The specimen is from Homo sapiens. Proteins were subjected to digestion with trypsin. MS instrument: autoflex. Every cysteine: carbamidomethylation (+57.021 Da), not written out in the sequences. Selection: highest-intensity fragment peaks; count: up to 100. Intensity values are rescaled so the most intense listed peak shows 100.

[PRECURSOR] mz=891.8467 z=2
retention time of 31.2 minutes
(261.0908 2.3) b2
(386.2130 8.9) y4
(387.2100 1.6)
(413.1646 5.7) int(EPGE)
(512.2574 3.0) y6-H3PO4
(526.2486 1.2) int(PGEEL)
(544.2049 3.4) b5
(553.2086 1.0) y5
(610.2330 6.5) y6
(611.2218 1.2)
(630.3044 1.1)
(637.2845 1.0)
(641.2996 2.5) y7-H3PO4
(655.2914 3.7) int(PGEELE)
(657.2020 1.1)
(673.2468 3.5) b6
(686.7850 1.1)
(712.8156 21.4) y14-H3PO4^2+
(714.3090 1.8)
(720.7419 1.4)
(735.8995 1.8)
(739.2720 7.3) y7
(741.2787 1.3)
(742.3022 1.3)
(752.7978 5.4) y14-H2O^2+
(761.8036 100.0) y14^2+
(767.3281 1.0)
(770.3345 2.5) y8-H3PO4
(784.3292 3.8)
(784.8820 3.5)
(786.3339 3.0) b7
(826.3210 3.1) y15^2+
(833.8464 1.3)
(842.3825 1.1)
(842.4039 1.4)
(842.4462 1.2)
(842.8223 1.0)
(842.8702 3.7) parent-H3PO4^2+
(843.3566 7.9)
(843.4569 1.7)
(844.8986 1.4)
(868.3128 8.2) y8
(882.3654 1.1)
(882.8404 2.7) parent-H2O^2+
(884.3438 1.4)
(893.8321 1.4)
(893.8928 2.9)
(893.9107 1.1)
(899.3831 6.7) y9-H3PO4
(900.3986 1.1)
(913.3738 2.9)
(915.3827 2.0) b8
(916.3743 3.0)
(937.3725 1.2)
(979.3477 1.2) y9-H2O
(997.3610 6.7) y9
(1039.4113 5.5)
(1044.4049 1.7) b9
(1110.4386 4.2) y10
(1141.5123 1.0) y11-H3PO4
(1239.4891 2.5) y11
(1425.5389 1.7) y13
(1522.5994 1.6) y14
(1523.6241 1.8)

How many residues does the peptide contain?
A total of 16 residues.

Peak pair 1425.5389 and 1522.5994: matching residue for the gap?
The step is 97.0605; proline (P) has residue mass 97.0528 and matches it.

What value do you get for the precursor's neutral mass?
Using (m/z − 1.00728) × 2, the mass is 1781.679 Da.

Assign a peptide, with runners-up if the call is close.
MEPGEELEEEGS(ph)PGGR, probability 99%

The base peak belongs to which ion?
The identity of the m/z 761.8036 peak is y14^2+: the last 14 residues (PGEELEEEGSPGGR), charge 2+.

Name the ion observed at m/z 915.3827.
Assignment for m/z 915.3827: b8, i.e. the first 8 residues (MEPGEELE), charge 1+.

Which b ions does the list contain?
b2, b5, b6, b7, b8 and b9.

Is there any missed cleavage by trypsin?
No, none.